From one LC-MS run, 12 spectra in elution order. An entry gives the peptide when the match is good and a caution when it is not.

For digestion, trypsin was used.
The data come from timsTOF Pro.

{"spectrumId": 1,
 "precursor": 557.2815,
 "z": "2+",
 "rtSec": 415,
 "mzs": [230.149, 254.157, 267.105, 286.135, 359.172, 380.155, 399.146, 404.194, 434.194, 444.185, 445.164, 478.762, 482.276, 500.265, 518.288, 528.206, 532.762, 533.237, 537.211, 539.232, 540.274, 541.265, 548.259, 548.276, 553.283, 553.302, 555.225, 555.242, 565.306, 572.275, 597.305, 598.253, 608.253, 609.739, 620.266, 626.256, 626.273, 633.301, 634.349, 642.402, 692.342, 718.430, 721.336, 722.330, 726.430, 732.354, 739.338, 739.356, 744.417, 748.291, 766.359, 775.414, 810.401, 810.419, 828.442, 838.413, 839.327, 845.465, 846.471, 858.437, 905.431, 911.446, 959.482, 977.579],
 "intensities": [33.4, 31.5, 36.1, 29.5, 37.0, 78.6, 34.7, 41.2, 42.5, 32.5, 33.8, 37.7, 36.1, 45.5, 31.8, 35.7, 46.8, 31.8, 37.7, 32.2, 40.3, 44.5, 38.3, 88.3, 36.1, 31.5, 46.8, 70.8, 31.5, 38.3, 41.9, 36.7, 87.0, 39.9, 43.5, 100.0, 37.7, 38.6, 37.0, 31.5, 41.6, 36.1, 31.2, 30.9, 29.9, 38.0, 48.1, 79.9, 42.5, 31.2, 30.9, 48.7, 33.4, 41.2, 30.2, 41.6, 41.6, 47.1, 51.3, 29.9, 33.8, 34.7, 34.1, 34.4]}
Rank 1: HMQASALVEK (98%)
Formula: C47H80N14O15S | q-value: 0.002
Marked peaks:
m/z 548.276: prec-H2O^2
m/z 555.242: b(5)
m/z 608.253: b(6)-H2O
m/z 626.273: b(6)
m/z 721.336: b(7)-H2O
m/z 722.330: b(7)-NH3
m/z 739.356: b(7)
m/z 828.442: y(8)-NH3
m/z 838.413: b(8)
m/z 845.465: y(8)
m/z 846.471: y(8) iso1
m/z 959.482: y(9)-NH3

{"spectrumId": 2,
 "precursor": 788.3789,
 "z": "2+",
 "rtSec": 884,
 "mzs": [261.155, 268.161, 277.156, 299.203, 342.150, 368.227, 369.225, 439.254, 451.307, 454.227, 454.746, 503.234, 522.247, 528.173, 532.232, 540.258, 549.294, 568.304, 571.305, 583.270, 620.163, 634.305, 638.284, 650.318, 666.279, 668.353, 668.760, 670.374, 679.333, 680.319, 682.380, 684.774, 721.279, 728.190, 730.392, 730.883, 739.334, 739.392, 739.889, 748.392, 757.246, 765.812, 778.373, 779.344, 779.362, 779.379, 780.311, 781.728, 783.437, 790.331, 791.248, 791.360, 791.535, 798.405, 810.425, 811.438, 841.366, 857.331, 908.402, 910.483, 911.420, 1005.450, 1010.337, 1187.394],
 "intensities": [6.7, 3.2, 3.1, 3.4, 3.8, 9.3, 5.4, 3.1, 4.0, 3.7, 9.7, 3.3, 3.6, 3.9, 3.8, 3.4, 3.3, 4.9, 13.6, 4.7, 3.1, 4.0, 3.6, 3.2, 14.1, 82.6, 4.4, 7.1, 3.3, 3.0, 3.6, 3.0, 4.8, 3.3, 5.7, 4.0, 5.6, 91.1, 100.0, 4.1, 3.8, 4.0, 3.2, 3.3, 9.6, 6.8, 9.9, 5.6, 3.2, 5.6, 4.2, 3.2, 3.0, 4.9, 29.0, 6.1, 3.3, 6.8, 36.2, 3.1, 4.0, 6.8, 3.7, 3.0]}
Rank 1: KVAS[Phospho]AEIEPPPTEK (85%); or other (15%)
Formula: C66H111N16O26P | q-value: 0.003
Marked peaks:
m/z 299.203: b(3)
m/z 368.227: b(4)-H3PO4
m/z 439.254: b(5)-H3PO4
m/z 503.234: b(9)^2
m/z 522.247: internal PPPTE
m/z 568.304: b(6)-H3PO4
m/z 571.305: y(5)
m/z 638.284: a(6)
m/z 666.279: b(6)
m/z 668.353: y(6)
m/z 739.392: prec-H3PO4^2
m/z 739.889: prec-H3PO4^2 iso1
m/z 779.362: b(7)
m/z 779.379: prec-H2O^2
m/z 810.425: b(8)-H3PO4
m/z 908.402: b(8)
m/z 910.483: y(8)
m/z 1005.450: b(9)

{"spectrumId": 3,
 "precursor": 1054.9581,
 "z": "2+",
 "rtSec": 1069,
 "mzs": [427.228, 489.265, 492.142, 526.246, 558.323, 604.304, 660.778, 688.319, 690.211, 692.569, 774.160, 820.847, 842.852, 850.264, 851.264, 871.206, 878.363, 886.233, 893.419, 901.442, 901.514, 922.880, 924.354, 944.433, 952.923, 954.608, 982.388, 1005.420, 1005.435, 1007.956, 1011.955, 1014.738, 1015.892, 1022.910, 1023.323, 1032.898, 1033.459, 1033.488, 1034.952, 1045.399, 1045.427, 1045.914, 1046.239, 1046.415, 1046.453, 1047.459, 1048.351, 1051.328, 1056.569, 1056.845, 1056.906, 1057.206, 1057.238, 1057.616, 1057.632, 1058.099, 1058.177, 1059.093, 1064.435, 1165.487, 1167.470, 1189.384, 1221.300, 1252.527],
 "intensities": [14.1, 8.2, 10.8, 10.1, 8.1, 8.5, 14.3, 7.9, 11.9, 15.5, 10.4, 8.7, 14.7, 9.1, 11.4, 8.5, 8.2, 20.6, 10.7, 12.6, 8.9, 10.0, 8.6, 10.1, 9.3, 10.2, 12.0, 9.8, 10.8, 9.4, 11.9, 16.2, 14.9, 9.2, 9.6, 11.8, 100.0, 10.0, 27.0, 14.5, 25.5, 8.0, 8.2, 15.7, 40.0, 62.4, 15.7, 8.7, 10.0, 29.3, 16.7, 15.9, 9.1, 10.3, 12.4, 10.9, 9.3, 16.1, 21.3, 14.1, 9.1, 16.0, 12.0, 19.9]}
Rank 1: VPTQMEK[Carbamyl]STDTDEDNVTR (35%); or other (65%)
Marked peaks:
m/z 489.265: y(4)
m/z 604.304: y(5)
m/z 944.433: b(8)
m/z 1005.435: y(17)^2
m/z 1046.415: y(9)-H2O
m/z 1046.453: prec-NH3^2
m/z 1064.435: y(9)
m/z 1165.487: y(10)
m/z 1252.527: y(11)

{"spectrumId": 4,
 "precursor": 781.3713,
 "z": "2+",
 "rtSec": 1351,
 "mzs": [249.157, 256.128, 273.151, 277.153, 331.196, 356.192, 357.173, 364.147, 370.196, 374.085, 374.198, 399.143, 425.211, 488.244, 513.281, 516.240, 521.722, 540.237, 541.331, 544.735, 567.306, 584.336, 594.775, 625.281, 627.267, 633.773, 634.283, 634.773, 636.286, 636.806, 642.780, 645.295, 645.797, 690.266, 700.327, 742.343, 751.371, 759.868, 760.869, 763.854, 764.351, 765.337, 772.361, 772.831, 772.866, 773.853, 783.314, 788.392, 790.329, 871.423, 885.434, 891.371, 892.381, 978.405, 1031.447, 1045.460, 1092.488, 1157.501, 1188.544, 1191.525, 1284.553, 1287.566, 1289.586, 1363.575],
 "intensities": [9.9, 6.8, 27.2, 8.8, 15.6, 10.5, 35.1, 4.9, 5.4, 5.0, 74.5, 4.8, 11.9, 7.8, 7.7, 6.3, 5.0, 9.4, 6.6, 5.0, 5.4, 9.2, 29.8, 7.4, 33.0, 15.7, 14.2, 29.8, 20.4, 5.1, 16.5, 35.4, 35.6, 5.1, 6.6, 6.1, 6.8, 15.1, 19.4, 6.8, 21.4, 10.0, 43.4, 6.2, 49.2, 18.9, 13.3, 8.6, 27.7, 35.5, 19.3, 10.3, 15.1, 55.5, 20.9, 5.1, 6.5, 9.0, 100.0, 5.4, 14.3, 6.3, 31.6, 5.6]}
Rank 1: TK[Carbamyl]TPISTYSDSYR (65%); or [Carbamyl]-TKTPISTYSDSYR (25%)
The peaks do not settle the modification site.
Marked peaks (first sequence):
m/z 256.128: b(2)-NH3
m/z 273.151: b(2)
m/z 356.192: b(3)-H2O
m/z 357.173: b(3)-NH3
m/z 374.198: b(3)
m/z 425.211: y(3)
m/z 540.237: y(4)
m/z 567.306: b(5)-NH3
m/z 584.336: b(5)
m/z 594.775: y(10)^2
m/z 627.267: y(5)
m/z 636.286: y(11)-H2O^2
m/z 645.295: y(11)^2
m/z 645.797: y(11)^2 iso1
m/z 772.361: prec-H2O^2
m/z 772.866: prec-NH3^2
m/z 790.329: y(6)
m/z 891.371: y(7)
m/z 978.405: y(8)
m/z 1188.544: y(10)
m/z 1289.586: y(11)

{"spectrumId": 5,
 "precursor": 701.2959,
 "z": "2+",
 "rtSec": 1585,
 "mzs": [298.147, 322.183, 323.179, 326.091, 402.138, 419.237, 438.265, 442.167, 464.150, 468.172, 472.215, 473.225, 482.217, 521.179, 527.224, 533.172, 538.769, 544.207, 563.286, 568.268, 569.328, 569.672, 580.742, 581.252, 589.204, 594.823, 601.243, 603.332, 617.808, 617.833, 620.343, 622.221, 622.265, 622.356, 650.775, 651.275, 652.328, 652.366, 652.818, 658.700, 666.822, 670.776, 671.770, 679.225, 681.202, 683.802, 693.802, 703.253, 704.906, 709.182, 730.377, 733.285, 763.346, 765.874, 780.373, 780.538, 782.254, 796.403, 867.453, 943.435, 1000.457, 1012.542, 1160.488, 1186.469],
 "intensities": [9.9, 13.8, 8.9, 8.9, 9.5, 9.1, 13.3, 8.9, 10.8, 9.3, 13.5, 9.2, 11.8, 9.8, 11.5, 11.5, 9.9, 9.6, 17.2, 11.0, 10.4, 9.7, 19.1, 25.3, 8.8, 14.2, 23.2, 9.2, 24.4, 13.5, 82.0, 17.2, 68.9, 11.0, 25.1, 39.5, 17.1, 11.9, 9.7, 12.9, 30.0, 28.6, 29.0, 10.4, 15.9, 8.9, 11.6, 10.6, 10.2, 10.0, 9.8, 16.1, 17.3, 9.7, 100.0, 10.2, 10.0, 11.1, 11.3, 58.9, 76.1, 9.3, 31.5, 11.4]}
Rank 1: TGT[Dehydrated]C[Carbamidomethyl]GYC[Carbamidomethyl]GLQFR (80%); or T[Dehydrated]GTC[Carbamidomethyl]GYC[Carbamidomethyl]GLQFR (5%)
The peaks do not settle the modification site.
Marked peaks (first sequence):
m/z 322.183: y(2)
m/z 402.138: b(4)
m/z 472.215: y(7)^2
m/z 580.742: y(9)^2
m/z 620.343: y(5)
m/z 622.221: b(6)
m/z 622.265: y(10)^2
m/z 650.775: y(11)^2
m/z 651.275: y(11)^2 iso1
m/z 763.346: y(6)-NH3
m/z 780.373: y(6)
m/z 782.254: b(7)
m/z 943.435: y(7)
m/z 1000.457: y(8)
m/z 1160.488: y(9)

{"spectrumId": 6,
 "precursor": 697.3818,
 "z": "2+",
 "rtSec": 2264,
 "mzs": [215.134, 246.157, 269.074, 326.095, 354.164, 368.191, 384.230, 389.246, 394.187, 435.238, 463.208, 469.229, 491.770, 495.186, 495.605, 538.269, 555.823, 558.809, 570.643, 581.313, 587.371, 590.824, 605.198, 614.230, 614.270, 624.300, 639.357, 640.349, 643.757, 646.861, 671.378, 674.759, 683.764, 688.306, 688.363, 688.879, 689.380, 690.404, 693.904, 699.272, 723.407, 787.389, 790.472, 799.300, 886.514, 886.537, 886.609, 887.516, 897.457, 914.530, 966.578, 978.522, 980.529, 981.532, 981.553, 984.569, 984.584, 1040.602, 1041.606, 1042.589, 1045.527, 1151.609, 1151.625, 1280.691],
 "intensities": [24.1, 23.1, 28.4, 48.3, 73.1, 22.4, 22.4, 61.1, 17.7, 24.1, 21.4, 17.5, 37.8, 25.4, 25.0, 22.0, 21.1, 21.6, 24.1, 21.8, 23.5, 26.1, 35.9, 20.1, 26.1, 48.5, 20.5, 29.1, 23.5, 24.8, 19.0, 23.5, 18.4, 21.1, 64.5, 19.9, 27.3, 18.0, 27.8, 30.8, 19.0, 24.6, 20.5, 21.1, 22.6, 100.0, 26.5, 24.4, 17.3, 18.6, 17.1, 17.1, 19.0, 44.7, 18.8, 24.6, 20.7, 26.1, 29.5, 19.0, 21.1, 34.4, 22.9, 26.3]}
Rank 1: LEE[Dehydrated]GPPVTTVLTR (70%); or LE[Dehydrated]EGPPVTTVLTR (20%)
The peaks do not settle the modification site.
Marked peaks (first sequence):
m/z 215.134: a(2)
m/z 354.164: b(3)
m/z 389.246: y(3)
m/z 688.879: prec-NH3^2
m/z 689.380: prec-NH3^2 iso1
m/z 690.404: y(6)
m/z 787.389: b(8)-H2O
m/z 886.537: y(8)
m/z 966.578: y(9)-NH3
m/z 1040.602: y(10)
m/z 1041.606: y(10) iso1
m/z 1151.625: y(11)
m/z 1280.691: y(12)

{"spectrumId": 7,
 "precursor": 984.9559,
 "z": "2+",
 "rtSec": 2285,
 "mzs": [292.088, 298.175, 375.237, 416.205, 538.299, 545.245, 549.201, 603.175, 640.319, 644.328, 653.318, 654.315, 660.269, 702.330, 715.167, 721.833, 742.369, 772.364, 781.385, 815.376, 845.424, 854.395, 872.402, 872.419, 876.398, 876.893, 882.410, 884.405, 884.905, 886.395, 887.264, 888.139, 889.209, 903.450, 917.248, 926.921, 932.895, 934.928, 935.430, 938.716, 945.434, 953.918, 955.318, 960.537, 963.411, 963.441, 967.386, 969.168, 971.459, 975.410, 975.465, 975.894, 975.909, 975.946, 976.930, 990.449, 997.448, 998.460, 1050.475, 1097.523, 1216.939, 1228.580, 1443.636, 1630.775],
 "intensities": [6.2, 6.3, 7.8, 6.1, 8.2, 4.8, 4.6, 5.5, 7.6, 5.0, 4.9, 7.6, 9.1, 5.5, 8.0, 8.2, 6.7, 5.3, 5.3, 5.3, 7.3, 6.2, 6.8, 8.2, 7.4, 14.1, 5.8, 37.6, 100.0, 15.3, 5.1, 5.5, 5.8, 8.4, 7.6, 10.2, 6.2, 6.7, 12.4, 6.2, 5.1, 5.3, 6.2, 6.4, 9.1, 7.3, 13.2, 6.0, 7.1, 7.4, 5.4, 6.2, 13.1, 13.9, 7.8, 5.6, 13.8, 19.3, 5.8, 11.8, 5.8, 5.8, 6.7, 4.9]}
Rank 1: VTPVENTMVDQ[Deamidated]TDYSIR (85%); or VTPVEN[Deamidated]TMVDQTDYSIR (5%)
The peaks do not settle the modification site.
Formula: C83H133N21O32S | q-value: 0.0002
Marked peaks (first sequence):
m/z 298.175: b(3)
m/z 375.237: y(3)
m/z 538.299: y(4)
m/z 640.319: b(6)
m/z 653.318: y(5)
m/z 854.395: b(8)-H2O
m/z 872.419: b(8)
m/z 876.398: y(15)-NH3^2
m/z 876.893: y(15)-NH3^2 iso1
m/z 884.905: y(15)^2
m/z 926.921: y(16)-NH3^2
m/z 935.430: y(16)^2
m/z 975.946: prec-H2O^2
m/z 998.460: y(8)
m/z 1097.523: y(9)
m/z 1443.636: y(12)

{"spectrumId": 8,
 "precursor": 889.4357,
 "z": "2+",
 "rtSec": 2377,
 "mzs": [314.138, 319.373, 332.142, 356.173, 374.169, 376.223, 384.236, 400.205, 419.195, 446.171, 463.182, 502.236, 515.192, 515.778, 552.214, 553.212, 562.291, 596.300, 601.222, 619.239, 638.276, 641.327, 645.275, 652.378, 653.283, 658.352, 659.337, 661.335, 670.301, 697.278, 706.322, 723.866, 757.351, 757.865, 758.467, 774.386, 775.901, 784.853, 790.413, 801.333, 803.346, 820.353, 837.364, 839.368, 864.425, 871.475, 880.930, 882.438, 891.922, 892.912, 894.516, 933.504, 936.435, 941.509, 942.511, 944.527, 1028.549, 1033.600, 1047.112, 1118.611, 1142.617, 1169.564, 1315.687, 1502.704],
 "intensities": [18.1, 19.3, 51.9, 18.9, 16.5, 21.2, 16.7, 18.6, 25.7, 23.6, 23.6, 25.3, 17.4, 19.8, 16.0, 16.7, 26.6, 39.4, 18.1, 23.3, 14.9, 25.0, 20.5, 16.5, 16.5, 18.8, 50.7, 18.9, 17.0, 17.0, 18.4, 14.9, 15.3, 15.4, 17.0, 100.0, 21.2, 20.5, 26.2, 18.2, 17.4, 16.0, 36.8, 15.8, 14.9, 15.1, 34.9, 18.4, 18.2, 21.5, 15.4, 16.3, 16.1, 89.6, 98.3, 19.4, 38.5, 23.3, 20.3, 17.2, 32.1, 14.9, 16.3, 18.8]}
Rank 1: TETMSSLSPGKPWQTK (90%)
Formula: C77H124N20O26S | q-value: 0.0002
Marked peaks:
m/z 314.138: b(3)-H2O
m/z 332.142: b(3)
m/z 376.223: y(3)
m/z 419.195: internal MSSL
m/z 463.182: b(4)
m/z 562.291: y(4)
m/z 619.239: b(6)-H2O
m/z 641.327: y(5)-H2O
m/z 658.352: y(12)^2
m/z 659.337: y(5)
m/z 723.866: y(13)^2
m/z 757.351: b(14)-NH3^2
m/z 774.386: y(14)^2
m/z 837.364: b(8)
m/z 880.930: prec-NH3^2
m/z 941.509: y(8)
m/z 942.511: y(8) iso1
m/z 1028.549: y(9)
m/z 1315.687: y(12)

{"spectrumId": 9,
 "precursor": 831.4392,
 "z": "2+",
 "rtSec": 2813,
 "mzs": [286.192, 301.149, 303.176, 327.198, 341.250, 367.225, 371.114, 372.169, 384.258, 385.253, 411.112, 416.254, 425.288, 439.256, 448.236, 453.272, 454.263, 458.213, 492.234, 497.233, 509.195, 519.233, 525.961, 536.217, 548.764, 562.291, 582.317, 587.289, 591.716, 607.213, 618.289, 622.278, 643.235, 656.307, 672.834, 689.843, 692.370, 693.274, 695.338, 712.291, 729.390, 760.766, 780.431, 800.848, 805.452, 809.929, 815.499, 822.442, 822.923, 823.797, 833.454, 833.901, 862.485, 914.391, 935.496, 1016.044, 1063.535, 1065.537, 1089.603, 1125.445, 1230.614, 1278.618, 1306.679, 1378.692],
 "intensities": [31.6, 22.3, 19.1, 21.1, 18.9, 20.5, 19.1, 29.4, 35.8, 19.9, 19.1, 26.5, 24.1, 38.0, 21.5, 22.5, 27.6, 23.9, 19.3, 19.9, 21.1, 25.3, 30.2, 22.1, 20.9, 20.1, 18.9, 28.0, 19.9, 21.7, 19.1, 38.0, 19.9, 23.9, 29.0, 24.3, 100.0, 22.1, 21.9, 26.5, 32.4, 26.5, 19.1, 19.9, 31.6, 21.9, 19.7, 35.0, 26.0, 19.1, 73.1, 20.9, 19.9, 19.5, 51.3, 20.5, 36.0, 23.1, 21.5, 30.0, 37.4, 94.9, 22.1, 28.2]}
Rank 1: K[Carbamyl]LVSQEEIEFIQR (90%)
Formula: C73H120N20O24
Marked peaks:
m/z 303.176: y(2)
m/z 384.258: b(3)
m/z 416.254: y(3)
m/z 454.263: b(4)-NH3
m/z 582.317: b(5)-NH3
m/z 587.289: y(9)-H2O^2
m/z 692.370: y(5)
m/z 805.452: y(6)
m/z 822.442: prec-H2O^2
m/z 822.923: prec-NH3^2
m/z 1063.535: y(8)
m/z 1278.618: y(10)

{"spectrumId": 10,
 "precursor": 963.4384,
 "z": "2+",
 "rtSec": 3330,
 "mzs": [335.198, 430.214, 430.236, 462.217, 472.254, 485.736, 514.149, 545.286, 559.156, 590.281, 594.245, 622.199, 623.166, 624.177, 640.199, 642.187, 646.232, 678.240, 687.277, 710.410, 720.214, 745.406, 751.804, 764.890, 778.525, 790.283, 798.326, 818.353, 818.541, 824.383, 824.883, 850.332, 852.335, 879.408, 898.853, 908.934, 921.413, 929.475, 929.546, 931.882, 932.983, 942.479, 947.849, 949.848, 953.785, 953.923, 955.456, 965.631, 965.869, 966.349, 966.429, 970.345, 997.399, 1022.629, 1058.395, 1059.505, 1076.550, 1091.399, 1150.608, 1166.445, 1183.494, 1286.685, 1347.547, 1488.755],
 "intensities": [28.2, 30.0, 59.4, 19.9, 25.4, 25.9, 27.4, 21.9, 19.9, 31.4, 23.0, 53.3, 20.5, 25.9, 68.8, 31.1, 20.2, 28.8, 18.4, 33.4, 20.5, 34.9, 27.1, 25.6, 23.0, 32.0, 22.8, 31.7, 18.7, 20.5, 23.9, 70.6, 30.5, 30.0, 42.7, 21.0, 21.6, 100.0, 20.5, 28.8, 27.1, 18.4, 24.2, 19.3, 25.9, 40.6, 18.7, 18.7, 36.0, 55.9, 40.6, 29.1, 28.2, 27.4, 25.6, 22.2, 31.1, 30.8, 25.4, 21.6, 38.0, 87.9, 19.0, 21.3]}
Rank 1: YDC[Carbamidomethyl]SNPLFGQTVNPWK (60%); or other (40%)
Marked peaks:
m/z 430.236: y(3)
m/z 472.254: internal NPLF
m/z 623.166: b(5)-NH3
m/z 640.199: b(5)
m/z 850.332: b(7)
m/z 929.475: y(8)
m/z 997.399: b(8)
m/z 1059.505: y(9)-NH3
m/z 1076.550: y(9)
m/z 1286.685: y(11)

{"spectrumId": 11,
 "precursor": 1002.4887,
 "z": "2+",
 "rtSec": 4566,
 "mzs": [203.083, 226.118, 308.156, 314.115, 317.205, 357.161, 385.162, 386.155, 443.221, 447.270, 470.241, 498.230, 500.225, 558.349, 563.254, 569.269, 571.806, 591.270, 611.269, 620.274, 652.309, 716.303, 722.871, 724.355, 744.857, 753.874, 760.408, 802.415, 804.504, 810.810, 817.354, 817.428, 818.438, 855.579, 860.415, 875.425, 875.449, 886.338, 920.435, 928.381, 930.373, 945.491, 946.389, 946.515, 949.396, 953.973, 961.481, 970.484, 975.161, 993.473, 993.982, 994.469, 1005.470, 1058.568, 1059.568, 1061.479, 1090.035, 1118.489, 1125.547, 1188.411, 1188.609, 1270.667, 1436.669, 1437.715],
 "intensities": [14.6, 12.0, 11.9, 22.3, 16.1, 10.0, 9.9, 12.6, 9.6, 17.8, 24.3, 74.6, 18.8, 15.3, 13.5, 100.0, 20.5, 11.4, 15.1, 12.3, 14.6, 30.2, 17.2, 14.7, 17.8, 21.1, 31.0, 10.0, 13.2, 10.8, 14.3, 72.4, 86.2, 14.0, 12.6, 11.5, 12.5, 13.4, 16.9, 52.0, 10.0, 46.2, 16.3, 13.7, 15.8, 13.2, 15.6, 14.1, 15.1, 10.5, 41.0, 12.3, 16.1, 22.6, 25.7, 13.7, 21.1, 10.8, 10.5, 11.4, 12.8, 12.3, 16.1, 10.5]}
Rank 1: C[Pyro-carbamidomethyl]IGAIAM[Oxidation]TELGAGSDLQGIK (40%); or other (60%)
Marked peaks:
m/z 314.115: b(3)
m/z 470.241: a(5)
m/z 498.230: b(5)
m/z 558.349: y(5)
m/z 569.269: b(6)
m/z 652.309: b(7)-CH4SO
m/z 716.303: b(7)
m/z 744.857: y(15)-H2O^2
m/z 753.874: y(15)^2
m/z 760.408: y(7)
m/z 817.354: b(8)
m/z 817.428: y(8)
m/z 928.381: b(9)-H2O
m/z 945.491: y(10)
m/z 946.389: b(9)
m/z 970.484: prec-CH4SO^2
m/z 993.473: prec-H2O^2
m/z 993.982: prec-NH3^2
m/z 1058.568: y(11)
m/z 1059.568: y(11) iso1
m/z 1270.667: y(13)-H2O

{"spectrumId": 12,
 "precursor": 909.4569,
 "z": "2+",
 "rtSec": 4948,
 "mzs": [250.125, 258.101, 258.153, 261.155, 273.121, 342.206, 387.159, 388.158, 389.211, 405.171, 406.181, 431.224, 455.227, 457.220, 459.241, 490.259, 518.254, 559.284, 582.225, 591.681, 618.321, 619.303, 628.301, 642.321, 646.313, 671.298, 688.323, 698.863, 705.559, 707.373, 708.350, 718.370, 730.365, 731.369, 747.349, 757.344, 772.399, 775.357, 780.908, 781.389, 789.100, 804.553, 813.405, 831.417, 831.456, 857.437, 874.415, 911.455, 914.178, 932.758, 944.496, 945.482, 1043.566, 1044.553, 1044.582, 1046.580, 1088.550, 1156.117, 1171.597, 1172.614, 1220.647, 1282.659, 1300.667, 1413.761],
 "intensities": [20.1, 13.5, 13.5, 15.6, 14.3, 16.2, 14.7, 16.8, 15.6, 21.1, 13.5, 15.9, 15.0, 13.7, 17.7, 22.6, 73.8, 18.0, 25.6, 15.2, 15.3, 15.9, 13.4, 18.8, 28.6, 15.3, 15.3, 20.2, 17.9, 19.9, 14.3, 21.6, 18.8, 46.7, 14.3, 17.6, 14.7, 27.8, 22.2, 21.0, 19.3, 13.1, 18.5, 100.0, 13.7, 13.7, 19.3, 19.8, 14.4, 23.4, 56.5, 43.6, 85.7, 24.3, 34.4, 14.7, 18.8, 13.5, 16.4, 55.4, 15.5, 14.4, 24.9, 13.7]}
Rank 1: SST[Dehydrated]FLQEVITTVYGYK (40%); or S[Dehydrated]STFLQEVITTVYGYK (25%); or SS[Dehydrated]TFLQEVITTVYGYK (25%)
The peaks do not settle the modification site.
Marked peaks (first sequence):
m/z 258.101: b(3)
m/z 261.155: internal FL
m/z 387.159: b(4)-H2O
m/z 389.211: internal FLQ
m/z 405.171: b(4)
m/z 431.224: internal ST[Dehydrated]FL
m/z 490.259: a(5)
m/z 518.254: b(5)
m/z 618.321: a(6)
m/z 628.301: b(6)-H2O
m/z 642.321: y(11)-NH3^2
m/z 646.313: b(6)
m/z 698.863: y(12)-NH3^2
m/z 707.373: y(12)^2
m/z 730.365: y(6)
m/z 757.344: b(7)-H2O
m/z 772.399: y(13)-NH3^2
m/z 775.357: b(7)
m/z 780.908: y(13)^2
m/z 813.405: y(7)-H2O
m/z 831.417: y(7)
m/z 857.437: y(15)-NH3^2
m/z 874.415: b(8)
m/z 944.496: y(8)
m/z 1043.566: y(9)
m/z 1088.550: b(10)
m/z 1171.597: b(11)-H2O
m/z 1172.614: y(10)
m/z 1282.659: y(11)-H2O
m/z 1300.667: y(11)
m/z 1413.761: y(12)